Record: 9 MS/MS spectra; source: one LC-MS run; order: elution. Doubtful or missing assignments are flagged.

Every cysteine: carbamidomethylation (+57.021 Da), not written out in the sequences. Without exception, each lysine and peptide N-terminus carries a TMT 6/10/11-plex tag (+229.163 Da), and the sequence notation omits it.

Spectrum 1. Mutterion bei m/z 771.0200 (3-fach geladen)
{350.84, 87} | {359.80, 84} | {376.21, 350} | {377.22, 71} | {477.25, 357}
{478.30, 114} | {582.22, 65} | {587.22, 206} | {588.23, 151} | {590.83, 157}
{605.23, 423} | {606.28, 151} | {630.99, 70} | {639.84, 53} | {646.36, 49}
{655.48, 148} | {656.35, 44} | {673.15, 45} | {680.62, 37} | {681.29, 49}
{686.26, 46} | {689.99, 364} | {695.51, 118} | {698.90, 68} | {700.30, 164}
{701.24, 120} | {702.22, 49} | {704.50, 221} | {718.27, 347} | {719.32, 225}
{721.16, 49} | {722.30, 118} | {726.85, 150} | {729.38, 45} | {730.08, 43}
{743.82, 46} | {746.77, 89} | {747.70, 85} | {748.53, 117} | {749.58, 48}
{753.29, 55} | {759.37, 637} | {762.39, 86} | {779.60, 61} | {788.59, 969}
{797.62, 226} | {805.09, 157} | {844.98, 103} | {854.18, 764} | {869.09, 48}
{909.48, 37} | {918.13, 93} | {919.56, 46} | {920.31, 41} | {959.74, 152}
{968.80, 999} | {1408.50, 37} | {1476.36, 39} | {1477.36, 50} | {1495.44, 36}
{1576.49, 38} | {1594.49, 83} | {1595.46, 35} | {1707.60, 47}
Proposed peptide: DSGTM[Oxidation]GS[Phospho]DSDESVIQTK (confidence 0.50); alternatively DSGTM[Oxidation]GSDS[Phospho]DESVIQTK (confidence 0.35)
Too few site-determining ions to place the modification firmly.
Ion assignments for the first candidate: 968.80 b16^2, 788.59 b13-H2O^2, 854.18 b14^2, 759.37 y11^2, 605.23 y3, 477.25 y2, 376.21 y1, 718.27 y4, 797.62 b13^2, 704.50 b11^2, 587.22 y3-H2O, 700.30 y4-H2O, 590.83 b10-H3PO4^2, 805.09 b14-H3PO4^2, 959.74 b16-H2O^2 or b16-NH3^2, 606.28 y3 M+1, 655.48 b11-H3PO4^2, 748.53 b13-H3PO4^2, 478.30 y2 M+1, 844.98 b14-H2O^2, 918.13 b15^2, 359.80 y4^2, 377.22 y1 M+1, 698.90 b12-H3PO4^2, 582.22 b9^2, 639.84 b10^2, 869.09 b15-H3PO4^2, 919.56 b16-H3PO4^2, 1495.44 b13-H3PO4

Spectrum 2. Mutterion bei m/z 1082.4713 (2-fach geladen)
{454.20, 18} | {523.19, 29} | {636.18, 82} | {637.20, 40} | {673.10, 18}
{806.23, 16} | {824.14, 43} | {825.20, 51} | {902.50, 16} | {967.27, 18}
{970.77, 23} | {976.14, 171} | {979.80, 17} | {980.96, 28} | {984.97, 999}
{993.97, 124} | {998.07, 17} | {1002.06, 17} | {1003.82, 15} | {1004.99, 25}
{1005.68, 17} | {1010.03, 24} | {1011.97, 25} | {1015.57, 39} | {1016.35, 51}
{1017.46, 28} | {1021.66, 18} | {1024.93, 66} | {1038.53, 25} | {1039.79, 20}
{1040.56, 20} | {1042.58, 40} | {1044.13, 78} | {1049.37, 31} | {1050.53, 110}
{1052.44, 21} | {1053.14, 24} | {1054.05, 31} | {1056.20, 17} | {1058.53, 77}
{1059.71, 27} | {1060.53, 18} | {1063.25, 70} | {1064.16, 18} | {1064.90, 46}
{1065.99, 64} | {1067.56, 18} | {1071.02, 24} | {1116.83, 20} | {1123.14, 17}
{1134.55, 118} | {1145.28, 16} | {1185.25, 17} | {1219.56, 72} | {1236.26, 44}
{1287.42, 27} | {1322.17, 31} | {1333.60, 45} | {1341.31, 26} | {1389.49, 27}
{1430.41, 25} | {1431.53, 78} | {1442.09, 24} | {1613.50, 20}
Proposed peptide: SHS[Phospho]LPNS[Phospho]LDYAQASER (confidence 0.55); alternatively S[Phospho]HSLPNS[Phospho]LDYAQASER (confidence 0.10); alternatively SHS[Phospho]LPNSLDYAQAS[Phospho]ER (confidence 0.10); alternatively SHS[Phospho]LPNSLDY[Phospho]AQASER (confidence 0.10)
Too few site-determining ions to place the modification firmly.
Ion assignments for the first candidate: 636.18 b4-H3PO4, 1219.56 y10, 1333.60 y11, 637.20 b4-H3PO4 M+1, 523.19 b3-H3PO4, 1052.44 y9

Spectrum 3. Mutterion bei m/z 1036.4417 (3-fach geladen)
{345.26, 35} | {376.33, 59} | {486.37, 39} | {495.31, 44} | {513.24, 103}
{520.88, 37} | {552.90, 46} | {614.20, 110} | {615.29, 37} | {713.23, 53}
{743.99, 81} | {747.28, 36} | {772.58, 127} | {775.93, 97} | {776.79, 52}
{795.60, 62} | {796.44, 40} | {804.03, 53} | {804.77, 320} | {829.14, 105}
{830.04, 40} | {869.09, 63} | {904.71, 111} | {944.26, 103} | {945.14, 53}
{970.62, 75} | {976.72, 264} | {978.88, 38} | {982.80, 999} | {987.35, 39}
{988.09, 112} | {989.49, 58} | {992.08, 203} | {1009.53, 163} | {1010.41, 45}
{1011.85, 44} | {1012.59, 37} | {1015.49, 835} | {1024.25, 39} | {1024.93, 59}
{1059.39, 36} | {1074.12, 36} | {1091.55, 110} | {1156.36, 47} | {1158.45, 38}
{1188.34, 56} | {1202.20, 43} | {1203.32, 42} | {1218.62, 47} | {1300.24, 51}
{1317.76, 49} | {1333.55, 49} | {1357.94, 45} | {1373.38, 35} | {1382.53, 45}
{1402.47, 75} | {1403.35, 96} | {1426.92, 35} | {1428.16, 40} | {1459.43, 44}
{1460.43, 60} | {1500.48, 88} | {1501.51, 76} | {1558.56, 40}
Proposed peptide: DGS[Phospho]EQTDEEAEGPFSDDEM[Oxidation]VTHK (confidence 0.65); alternatively DGSEQT[Phospho]DEEAEGPFSDDEM[Oxidation]VTHK (confidence 0.30)
Too few site-determining ions to place the modification firmly.
Ion assignments for the first candidate: 804.77 y12^2, 904.71 y14^2, 614.20 y3, 829.14 b6-H3PO4, 513.24 y2, 944.26 b7-H3PO4, 775.93 y11^2, 1500.48 b11, 1501.51 b11 M+1, 1402.47 b11-H3PO4, 869.09 y13^2, 376.33 y1, 989.49 y6, 945.14 b7-H3PO4 M+1, 713.23 y4, 1300.24 b9, 1317.76 b22-H3PO4^2, 552.90 y7^2, 1459.43 b12-H3PO4, 830.04 b6-H3PO4 M+1, 615.29 y3 M+1, 345.26 b1

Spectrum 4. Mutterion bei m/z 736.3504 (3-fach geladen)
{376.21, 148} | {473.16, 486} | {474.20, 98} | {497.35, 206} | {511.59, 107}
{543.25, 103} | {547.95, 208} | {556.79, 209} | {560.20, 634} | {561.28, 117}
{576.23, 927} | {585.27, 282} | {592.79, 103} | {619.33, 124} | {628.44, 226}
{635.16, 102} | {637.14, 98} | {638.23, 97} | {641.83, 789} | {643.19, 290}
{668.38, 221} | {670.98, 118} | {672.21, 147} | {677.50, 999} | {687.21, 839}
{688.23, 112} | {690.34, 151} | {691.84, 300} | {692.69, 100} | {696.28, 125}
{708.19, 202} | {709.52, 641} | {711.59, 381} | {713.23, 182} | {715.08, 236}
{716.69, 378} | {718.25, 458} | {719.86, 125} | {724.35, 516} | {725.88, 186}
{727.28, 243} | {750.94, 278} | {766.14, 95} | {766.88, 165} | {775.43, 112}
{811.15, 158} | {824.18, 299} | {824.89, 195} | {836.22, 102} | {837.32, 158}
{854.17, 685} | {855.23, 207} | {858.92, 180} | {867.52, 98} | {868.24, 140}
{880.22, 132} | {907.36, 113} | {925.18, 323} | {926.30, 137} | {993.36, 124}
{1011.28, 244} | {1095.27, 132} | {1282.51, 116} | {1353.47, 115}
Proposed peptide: SQS[Phospho]QASLTGLAFM[Oxidation]SPSNR (confidence 0.75); alternatively S[Phospho]QSQASLTGLAFM[Oxidation]SPSNR (confidence 0.15)
Too few site-determining ions to place the modification firmly.
Ion assignments for the first candidate: 677.50 b11^2, 576.23 b9-H2O^2, 641.83 b10^2, 854.17 y7, 560.20 y5, 473.16 y4, 925.18 y8, 824.18 b13^2, 585.27 b9^2, 750.94 b12^2, 1011.28 b7, 628.44 b11-H3PO4^2, 668.38 b11-H2O^2, 855.23 y7 M+1, 713.23 b5-H3PO4, 858.92 b14-H2O^2, 811.15 b5, 376.21 y3, 868.24 b14^2, 926.30 y8 M+1, 880.22 b6-H2O, 1095.27 y10, 993.36 b7-H2O, 561.28 y5 M+1, 1282.51 b10, 1353.47 b11, 907.36 b15-H2O^2 or y8-H2O, 775.43 b13-H3PO4^2, 592.79 b10-H3PO4^2, 836.22 y7-H2O, 474.20 y4 M+1

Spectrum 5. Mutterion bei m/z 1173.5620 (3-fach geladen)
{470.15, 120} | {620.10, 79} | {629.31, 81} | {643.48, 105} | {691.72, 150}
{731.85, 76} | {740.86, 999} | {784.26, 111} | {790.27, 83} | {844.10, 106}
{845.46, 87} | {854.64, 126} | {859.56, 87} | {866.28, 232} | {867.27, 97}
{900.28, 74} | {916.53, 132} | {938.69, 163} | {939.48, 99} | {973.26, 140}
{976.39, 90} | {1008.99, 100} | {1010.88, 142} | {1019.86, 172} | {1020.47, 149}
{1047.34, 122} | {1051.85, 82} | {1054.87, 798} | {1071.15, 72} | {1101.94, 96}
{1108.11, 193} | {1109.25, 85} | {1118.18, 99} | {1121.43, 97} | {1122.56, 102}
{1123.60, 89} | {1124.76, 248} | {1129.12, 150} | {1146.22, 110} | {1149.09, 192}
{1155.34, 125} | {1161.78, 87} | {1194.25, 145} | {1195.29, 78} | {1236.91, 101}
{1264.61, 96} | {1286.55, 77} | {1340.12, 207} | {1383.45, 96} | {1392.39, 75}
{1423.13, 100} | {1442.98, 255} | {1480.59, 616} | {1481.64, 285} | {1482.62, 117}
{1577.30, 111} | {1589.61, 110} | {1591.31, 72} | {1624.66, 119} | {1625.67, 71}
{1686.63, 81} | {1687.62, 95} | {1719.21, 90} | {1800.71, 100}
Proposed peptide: SPGAFDM[Oxidation]SGVGGSLAESVGSPPPAAT[Phospho]PTPTPPTR (confidence 0.60); alternatively SPGAFDM[Oxidation]SGVGGSLAESVGSPPPAATPT[Phospho]PTPPTR (confidence 0.15); alternatively SPGAFDM[Oxidation]SGVGGSLAESVGSPPPAATPTPT[Phospho]PPTR (confidence 0.10)
Too few site-determining ions to place the modification firmly.
Ion assignments for the first candidate: 740.86 y14^2, 1480.59 y14, 1481.64 y14 M+1, 866.28 y8, 1108.11 b22-H2O^2, 1019.86 b20^2, 1020.47 y10-H3PO4, 1010.88 b20-H2O^2, 1047.34 y9, 470.15 y4, 1624.66 y16, 784.26 y15^2, 867.27 y8 M+1, 1383.45 y13, 976.39 b19^2, 790.27 b15^2, 1286.55 y12, 731.85 y14-H2O^2

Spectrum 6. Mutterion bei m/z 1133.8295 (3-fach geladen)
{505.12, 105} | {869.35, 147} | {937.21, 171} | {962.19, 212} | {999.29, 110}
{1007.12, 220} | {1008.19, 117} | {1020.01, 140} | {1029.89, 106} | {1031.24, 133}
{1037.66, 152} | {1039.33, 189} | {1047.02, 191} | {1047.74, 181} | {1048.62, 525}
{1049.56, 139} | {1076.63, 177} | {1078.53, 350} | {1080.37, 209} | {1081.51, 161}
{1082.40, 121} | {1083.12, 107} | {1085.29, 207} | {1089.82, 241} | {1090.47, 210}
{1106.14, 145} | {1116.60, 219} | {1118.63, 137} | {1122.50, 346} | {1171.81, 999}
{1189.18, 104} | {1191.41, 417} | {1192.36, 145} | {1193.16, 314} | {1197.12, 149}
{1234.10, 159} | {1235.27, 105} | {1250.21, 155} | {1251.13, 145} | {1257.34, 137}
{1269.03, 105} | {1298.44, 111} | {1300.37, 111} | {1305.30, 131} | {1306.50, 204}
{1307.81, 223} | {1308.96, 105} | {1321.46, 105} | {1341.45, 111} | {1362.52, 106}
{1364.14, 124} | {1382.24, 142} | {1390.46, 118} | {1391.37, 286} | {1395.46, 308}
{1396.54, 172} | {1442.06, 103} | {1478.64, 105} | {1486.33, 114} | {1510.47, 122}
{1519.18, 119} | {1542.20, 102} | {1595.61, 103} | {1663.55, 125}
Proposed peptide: VEMMSEAALNGNGEDLNSYDS[Phospho]DDQEK (confidence 0.50); alternatively VEMMSEAALNGNGEDLNS[Phospho]YDSDDQEK (confidence 0.30); alternatively VEMMSEAALNGNGEDLNSY[Phospho]DSDDQEK (confidence 0.10)
Too few site-determining ions to place the modification firmly.
Ion assignments for the first candidate: 1191.41 b9, 1078.53 b8, 1395.46 y9, 962.19 y14^2, 1047.74 y16^2, 1396.54 y9 M+1, 1197.12 y19^2, 869.35 y12^2, 1192.36 b9 M+1, 1362.52 b11, 1269.03 b21^2, 505.12 y2

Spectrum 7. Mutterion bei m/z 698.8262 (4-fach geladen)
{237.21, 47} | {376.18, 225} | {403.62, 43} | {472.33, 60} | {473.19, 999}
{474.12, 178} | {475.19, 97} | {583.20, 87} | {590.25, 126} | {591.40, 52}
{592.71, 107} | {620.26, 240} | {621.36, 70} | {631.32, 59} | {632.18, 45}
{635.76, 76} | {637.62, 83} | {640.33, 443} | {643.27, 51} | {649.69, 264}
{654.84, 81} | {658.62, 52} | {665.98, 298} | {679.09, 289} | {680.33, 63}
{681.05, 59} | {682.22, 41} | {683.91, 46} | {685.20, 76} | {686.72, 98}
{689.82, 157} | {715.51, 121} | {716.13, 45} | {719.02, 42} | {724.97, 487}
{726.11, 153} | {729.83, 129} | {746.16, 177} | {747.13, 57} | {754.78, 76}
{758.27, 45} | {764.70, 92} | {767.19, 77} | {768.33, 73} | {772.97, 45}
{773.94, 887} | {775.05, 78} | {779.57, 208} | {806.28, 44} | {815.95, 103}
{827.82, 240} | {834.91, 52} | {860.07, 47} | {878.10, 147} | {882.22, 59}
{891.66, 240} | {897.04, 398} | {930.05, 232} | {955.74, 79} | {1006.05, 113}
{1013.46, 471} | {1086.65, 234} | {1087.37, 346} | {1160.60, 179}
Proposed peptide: GSHQMS[Phospho]LDNPDYQQDFFPK (confidence 0.80); alternatively GS[Phospho]HQMSLDNPDYQQDFFPK (confidence 0.15)
Too few site-determining ions to place the modification firmly.
Ion assignments for the first candidate: 473.19 y2, 1013.46 b15^2, 640.33 b9^2, 1087.37 b16^2, 620.26 y3, 827.82 b12^2, 891.66 b13^2, 376.18 y1, 1160.60 b17^2, 474.12 y2 M+1, 746.16 b11^2, 583.20 b8^2, 955.74 b14^2, 767.19 y4, 621.36 y3 M+1, 882.22 y5, 631.32 b9-H2O^2, 237.21 y2^2

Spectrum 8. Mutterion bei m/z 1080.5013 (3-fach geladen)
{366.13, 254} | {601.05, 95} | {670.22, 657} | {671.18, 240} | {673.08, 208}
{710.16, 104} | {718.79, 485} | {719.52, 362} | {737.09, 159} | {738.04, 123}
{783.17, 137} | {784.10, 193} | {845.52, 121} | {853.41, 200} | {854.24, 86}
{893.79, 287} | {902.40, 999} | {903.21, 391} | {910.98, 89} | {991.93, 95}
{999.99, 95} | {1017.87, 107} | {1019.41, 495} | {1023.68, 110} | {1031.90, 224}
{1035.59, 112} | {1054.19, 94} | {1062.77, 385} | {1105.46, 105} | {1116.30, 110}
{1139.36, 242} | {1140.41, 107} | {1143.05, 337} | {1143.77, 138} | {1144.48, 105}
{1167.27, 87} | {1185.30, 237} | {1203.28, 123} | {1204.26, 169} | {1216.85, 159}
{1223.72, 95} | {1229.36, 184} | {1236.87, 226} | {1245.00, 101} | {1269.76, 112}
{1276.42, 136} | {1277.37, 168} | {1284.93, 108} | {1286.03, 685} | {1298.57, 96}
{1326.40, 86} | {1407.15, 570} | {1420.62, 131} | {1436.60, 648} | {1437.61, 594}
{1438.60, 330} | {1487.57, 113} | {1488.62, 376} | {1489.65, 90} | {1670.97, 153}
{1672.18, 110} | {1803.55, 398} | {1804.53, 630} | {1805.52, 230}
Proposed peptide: CYDS[Phospho]PPSSPEM[Oxidation]NIPSLNNQLPVDAIR (confidence 0.80); alternatively CYDSPPSS[Phospho]PEM[Oxidation]NIPSLNNQLPVDAIR (confidence 0.05)
Too few site-determining ions to place the modification firmly.
Ion assignments for the first candidate: 902.40 b13^2, 1286.03 b20^2, 670.22 y6, 1436.60 y13, 1437.61 y13 M+1, 1019.41 y18^2, 718.79 y13^2, 1803.55 b13, 1062.77 y19^2, 1139.36 y10, 671.18 y6 M+1, 1185.30 b8-H2O, 853.41 b13-H3PO4^2, 1229.36 b19^2, 737.09 b4-H3PO4, 783.17 y7, 1276.42 b20-H2O^2, 1203.28 b8 or y22^2, 1116.30 b7, 1284.93 b21-H3PO4^2, 1140.41 y10 M+1, 1105.46 b8-H3PO4

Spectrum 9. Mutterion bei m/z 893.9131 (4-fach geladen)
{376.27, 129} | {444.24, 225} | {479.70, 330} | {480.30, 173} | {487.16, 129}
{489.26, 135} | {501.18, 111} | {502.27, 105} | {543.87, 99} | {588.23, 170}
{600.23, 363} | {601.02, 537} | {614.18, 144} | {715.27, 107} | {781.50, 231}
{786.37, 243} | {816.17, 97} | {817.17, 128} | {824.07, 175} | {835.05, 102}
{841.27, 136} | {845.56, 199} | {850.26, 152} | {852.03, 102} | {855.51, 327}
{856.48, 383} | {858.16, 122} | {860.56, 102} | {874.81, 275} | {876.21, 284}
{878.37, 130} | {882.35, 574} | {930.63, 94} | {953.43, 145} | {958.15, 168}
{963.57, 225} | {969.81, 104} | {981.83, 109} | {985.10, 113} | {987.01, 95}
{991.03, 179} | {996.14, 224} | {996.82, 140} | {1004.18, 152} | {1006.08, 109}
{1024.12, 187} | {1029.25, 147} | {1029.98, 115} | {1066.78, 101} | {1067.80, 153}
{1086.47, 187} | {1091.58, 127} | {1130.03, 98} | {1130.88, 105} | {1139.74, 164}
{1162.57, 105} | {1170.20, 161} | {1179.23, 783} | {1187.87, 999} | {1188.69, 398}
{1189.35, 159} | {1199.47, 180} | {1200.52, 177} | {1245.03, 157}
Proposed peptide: TVAISDAAQLPQDYCTT[Phospho]PGGTLFS[Phospho]TTPGGTR (confidence 0.25); alternatively TVAISDAAQLPQDYCTT[Phospho]PGGTLFST[Phospho]TPGGTR (confidence 0.25); alternatively TVAISDAAQLPQDYCTT[Phospho]PGGTLFSTT[Phospho]PGGTR (confidence 0.20); alternatively TVAISDAAQLPQDYCT[Phospho]TPGGTLFST[Phospho]TPGGTR (confidence 0.05)
Too few site-determining ions to place the modification firmly.
Ion assignments for the first candidate: 1187.87 y21^2, 600.23 b10^2, 479.70 b8^2, 855.51 y16^2, 1086.47 b9, 1024.12 b17-H3PO4^2, 1199.47 b10 or y11-H2O, 588.23 y6, 614.18 b4, 487.16 y5, 501.18 b3

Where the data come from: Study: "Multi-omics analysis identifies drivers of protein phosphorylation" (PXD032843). Source species: Mus musculus. Recorded for this sample: strain: Collaborative Cross strains (mixed in multiplex); material: liver; treatment: fasted 6 hours; extract: Fe-NTA phosphopeptide enrichment; multiplexed samples: male and female mice of 58 Collaborative Cross strains plus pooled reference. The enzyme used for digestion was trypsin. Note that fragmentation was by CID. The fragment scans are low resolution (about ±0.5 m/z).